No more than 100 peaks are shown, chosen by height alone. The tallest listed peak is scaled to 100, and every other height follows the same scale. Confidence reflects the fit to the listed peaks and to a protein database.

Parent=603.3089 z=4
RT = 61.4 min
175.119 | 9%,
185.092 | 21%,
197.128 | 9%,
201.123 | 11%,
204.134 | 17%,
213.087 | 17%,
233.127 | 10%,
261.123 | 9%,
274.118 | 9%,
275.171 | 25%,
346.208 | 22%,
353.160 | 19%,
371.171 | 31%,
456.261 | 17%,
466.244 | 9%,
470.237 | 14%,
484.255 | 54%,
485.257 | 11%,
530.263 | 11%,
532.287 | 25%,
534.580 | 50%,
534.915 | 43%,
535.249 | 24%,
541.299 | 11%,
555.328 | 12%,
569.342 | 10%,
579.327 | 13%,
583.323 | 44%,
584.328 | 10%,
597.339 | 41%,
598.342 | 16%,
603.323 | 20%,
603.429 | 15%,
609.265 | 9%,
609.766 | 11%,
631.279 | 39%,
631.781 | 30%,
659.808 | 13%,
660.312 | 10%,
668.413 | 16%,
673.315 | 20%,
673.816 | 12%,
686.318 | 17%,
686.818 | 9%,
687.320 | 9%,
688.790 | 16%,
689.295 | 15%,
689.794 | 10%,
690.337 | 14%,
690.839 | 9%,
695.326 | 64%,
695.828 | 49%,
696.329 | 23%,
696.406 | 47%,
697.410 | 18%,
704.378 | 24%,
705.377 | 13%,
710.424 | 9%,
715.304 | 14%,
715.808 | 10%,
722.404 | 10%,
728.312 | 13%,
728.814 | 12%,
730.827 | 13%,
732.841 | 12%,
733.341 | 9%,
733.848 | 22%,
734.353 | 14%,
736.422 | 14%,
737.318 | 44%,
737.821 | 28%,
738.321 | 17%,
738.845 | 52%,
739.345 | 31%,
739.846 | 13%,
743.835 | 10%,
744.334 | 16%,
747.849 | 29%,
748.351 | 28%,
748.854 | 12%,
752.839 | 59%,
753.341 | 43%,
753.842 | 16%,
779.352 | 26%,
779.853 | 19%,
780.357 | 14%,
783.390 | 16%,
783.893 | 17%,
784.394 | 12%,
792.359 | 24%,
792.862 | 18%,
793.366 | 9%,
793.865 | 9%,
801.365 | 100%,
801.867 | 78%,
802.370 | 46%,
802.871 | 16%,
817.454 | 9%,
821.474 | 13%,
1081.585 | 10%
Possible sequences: not identified

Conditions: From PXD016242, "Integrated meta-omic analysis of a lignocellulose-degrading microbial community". The proteins had been digested by trypsin. The instrument was Q Exactive, and the fragmentation method was HCD.